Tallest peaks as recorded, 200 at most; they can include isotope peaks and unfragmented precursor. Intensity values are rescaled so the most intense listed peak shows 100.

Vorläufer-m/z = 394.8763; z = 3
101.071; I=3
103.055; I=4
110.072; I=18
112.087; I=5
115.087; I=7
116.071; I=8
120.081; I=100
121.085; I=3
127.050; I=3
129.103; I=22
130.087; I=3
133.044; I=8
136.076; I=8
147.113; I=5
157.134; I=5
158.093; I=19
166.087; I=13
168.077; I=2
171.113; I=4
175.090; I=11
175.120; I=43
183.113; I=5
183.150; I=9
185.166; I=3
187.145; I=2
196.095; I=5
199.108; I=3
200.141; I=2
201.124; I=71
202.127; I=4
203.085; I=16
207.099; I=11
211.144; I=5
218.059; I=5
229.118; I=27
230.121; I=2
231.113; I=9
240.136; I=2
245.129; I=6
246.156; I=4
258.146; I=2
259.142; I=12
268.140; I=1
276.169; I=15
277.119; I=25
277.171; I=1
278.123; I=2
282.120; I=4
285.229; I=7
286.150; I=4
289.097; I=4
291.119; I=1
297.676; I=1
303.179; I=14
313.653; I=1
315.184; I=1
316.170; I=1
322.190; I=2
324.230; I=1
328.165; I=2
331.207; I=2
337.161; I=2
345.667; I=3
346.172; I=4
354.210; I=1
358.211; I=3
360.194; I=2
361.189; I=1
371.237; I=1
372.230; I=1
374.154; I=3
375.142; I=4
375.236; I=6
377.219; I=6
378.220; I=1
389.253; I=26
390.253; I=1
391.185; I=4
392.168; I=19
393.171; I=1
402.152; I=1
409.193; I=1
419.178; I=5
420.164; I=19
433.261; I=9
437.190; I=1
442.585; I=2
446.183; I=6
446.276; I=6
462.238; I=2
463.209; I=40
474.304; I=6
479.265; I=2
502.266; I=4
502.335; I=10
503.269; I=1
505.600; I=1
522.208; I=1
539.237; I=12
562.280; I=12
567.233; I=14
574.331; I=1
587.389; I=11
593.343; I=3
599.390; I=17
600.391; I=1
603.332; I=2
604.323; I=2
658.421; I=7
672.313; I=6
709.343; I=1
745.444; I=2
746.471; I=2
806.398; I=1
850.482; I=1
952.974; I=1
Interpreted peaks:
  112.087 immonium R-NH3
  120.081 immonium F
  121.085 immonium F iso1
  133.044 immonium C(cam)
  158.093 y1-NH3
  175.120 y1
  246.156 y2
  259.142 b2-NH3
  276.169 b2
  277.171 b2 iso1
  286.150 y3-NH3
  289.097 internal-C[+57.0215]GA
  303.179 y3
  360.194 b3-NH3
  377.219 b3
  378.220 b3 iso1
  446.183 y4-NH3
  463.209 y4
  562.280 y5
  603.332 b5-H2O
  604.323 b5-NH3
  709.343 y6
  806.398 y7
Ranked matches:
#1 FKTPFVC[+57.0215]GAR	99%
PTMs: carbamidomethylation on C7
Formula: C54H83N15O13S
Theoretical neutral mass: 1181.6015 Da
Cleavages seen: 8 of 9
From protein: Pyridoxal 5'-phosphate synthase subunit PdxS (pdxS, A0A0B7GZH6)
Residues: 115-124
Precursor neutral mass: 1181.607 Da
Another precursor seems to contribute: MALVTVR [z=2] - b2 203.085, b3 316.170, y3 375.236, y4 474.304, y5 587.389, y6 658.421

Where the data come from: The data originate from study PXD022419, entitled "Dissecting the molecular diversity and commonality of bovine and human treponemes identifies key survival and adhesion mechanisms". Experimental condition: material: cell pellet. The protease used was trypsin. Which instrument? Q Exactive.